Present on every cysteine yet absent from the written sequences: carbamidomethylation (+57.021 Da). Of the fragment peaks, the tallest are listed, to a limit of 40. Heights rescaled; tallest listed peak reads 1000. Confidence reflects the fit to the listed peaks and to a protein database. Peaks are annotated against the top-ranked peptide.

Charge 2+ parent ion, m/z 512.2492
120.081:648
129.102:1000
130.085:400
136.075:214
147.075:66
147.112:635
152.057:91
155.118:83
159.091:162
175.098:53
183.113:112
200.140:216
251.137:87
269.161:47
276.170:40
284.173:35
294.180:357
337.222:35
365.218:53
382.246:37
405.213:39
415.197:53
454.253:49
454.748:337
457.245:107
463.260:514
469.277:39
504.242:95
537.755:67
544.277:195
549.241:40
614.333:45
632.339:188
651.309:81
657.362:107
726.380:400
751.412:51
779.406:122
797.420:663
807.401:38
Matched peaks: 147.112 is y1, 294.180 is y2, 457.245 is y3, 544.277 is y4, 657.362 is y5, 200.140 is b2, 129.102 is y1-18, 130.085 is y1-17, 276.170 is y2-18, 726.380 is y6-98, 797.420 is y7-98, 183.113 is b2-17, 269.161 is b3-98, 382.246 is b4-98, 469.277 is b5-98, 549.241 is b5-18, 632.339 is b6-98, 779.406 is b7-98, 463.260 is prec-98(2+), 120.081 is immonium F, 136.075 is immonium Y
Suggested sequence: KAS(ph)ISYFK
Probability: 99%
Mods: phosphorylation on S3
Formula: C45H71N10O15P
Precursor mass error: +0.0 ppm
Matched intensity: 80%
From protein: SWI/SNF-related matrix-associated actin-dependent regulator of chromatin subfamily A containing DEAD/H box 1 (SMARCAD1, Q9H4L7)
Taxon: Homo sapiens
Observed mass: 1022.484 Da
Residues the ladder does not order: K1-A2

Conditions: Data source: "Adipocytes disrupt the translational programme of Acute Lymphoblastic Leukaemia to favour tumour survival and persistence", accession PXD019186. In terms of species, the sample is from Homo sapiens. Experimental condition: strain: Nalm-6; material: leukaemia cells isolated from co-culture; health: acute lymphoblastic leukaemia; medium: RPMI 1640 with 10% FBS; extract: phosphopeptides (TiO2 enrichment). Protease: trypsin. Acquisition was done on Q Exactive.